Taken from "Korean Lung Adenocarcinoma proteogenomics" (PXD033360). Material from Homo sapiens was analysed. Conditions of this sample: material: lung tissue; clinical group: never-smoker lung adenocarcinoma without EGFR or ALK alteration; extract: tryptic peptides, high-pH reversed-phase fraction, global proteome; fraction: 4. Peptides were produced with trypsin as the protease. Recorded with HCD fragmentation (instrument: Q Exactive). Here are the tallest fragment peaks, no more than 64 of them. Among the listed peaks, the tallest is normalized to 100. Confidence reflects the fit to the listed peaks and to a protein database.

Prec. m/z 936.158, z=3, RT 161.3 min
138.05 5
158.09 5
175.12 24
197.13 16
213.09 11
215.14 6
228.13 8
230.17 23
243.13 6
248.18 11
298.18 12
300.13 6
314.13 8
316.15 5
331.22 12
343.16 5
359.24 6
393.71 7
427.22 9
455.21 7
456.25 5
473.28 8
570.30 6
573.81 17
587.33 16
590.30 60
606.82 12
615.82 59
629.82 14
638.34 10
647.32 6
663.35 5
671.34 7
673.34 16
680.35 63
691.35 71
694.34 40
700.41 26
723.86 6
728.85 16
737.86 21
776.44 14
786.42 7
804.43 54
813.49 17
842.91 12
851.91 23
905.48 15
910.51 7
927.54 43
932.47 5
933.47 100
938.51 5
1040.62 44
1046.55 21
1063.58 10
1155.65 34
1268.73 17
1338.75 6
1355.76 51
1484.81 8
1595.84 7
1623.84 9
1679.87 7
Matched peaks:
175.12 → y1 +R
359.24 → y3 +AI
473.28 → y4 +N
587.33 → y5 +N
700.41 → y6 +L
813.49 → y7 +L
927.54 → y8 +N
1040.62 → y9 +I
1155.65 → y10 +D
1268.73 → y11 +L
1355.76 → y12 +S
1484.81 → y13 +E
331.22 → b1 +(+229.16)-T
590.30 → b4 +SGD
691.35 → b5 +T
804.43 → b6 +L
933.47 → b7 +E
1046.55 → b8 +L
158.09 → y1-NH3
456.25 → y4-NH3
570.30 → y5-NH3
910.51 → y8-NH3
1338.75 → y12-NH3
1595.84 → y14-H2O
673.34 → b5-H2O
786.42 → b6-H2O
663.35 → a5
776.44 → a6
905.48 → a7
197.13 → int. TL-H2O
215.14 → int. TL
228.13 → int. IN
243.13 → int. LE
300.13 → int. NNA
316.15 → int. SLD
343.16 → int. DIN
230.17 → whole tag
Candidates:
* (+229.16)-TSGDTLELM(+15.99)EESLDINLLNNAIR (confidence 0.90)
Modified residues: a TMT 6/10/11-plex tag on the N-terminus and oxidation on M9; Chemical formula: C115[13C]4H201N30[15N]O44S; Calculated monoisotopic mass: 2805.4269 Da; Explained intensity: 65%; Backbone bonds with an ion: 18 of 22; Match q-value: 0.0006; Protein: Nuclear pore complex protein Nup160 (NUP160, Q12769); Residues: 107-129; Taxon: Homo sapiens; Measured neutral mass: 2805.452 Da; Residues whose order the peaks leave open: S2-D4, M9-E10, A21-I22